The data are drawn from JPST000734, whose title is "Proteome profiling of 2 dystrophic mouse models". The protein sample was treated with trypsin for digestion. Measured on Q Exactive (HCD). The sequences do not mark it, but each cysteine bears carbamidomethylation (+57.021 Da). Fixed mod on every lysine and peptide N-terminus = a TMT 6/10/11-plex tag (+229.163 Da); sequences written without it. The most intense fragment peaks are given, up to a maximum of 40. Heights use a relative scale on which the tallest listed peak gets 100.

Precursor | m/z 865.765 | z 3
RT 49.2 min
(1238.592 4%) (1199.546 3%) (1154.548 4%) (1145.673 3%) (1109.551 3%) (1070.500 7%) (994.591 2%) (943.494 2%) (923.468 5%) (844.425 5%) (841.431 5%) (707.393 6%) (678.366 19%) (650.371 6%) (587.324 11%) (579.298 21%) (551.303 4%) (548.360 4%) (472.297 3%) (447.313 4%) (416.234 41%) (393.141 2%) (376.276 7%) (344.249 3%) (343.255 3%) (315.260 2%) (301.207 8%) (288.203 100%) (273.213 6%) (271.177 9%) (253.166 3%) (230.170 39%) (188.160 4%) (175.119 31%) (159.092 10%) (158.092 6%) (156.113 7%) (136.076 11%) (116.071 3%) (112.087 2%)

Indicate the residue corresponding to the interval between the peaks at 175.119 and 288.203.
The gap comes to 113.084. The residue that fits is leucine or isoleucine (L/I), residue mass 113.084.

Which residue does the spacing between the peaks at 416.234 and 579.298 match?
Difference 163.064, in line with tyrosine (Y) (residue mass 163.063).

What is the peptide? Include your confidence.
ADYVYNDEWSESKFDIR
Confidence in the match: 0.99

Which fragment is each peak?
112.087 is immonium R-17; 136.076 is immonium Y; 158.092 is y1-17; 159.092 is immonium W; 175.119 is y1; 230.170 is tag ion; 271.177 is y2-17; 273.213 is a1; 288.203 is y2; 301.207 is b1; 393.141 is int. YND; 416.234 is b2; 551.303 is a3; 579.298 is b3; 650.371 is a4; 678.366 is b4; 707.393 is int. SKFD; 841.431 is b5; 994.591 is y6; 1070.500 is b7; 1154.548 is b15(2+); 1199.546 is b8
Probable second peptide in the scan: LEDAGEVQLTAK (2+, m/z 866.50): 376.276 is y1; 447.313 is y2; 472.297 is b2; 548.360 is y3; 587.324 is b3; 844.425 is b6; 943.494 is b7; 1145.673 is y9